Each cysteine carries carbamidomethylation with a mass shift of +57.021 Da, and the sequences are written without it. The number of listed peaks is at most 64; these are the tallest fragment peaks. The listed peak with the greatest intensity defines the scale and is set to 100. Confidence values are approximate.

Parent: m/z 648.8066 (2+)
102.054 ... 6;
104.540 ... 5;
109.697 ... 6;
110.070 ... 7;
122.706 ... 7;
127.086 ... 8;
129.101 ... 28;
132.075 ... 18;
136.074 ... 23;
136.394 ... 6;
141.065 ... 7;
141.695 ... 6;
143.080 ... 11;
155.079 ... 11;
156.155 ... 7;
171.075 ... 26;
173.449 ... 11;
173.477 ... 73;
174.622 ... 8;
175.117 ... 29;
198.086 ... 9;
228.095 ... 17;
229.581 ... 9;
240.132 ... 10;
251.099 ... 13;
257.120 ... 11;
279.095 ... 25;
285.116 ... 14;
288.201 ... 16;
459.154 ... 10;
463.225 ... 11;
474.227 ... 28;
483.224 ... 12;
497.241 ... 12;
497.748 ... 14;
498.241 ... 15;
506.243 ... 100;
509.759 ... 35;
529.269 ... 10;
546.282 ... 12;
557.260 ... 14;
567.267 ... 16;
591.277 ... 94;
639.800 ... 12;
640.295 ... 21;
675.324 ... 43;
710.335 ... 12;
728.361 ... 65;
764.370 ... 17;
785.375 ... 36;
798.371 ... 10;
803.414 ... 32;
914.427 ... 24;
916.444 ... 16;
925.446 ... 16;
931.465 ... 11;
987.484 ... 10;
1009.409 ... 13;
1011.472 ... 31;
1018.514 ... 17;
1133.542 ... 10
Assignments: 102.05 imm. E, 136.07 imm. Y, 175.12 y1, 251.10 a2, 279.10 b2, 288.20 y2, 509.76 y8^2, 529.27 y4-17, 546.28 y4, 567.27 y9^2, 639.80 prec-18^2, 640.30 prec-17^2, 675.32 y5, 803.41 y6, 931.47 y7, 1009.41 b8, 1018.51 y8, 1133.54 y9
Candidate sequences: {"YDSQKEEELR": "99%"}
Modified residues: none
Error: -0.5 ppm
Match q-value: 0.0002
Observed mass: 1295.599 Da
Order not fixed by the main ion series: none

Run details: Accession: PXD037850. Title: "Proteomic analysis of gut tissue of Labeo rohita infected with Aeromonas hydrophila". Species: Labeo rohita. Experimental condition: material: intestine tissue; treatment: vehicle (PBS injection); time: 48 hours post infection. Proteolytic enzyme: trypsin. Fragmentation was carried out by HCD, with Orbitrap Fusion as the instrument.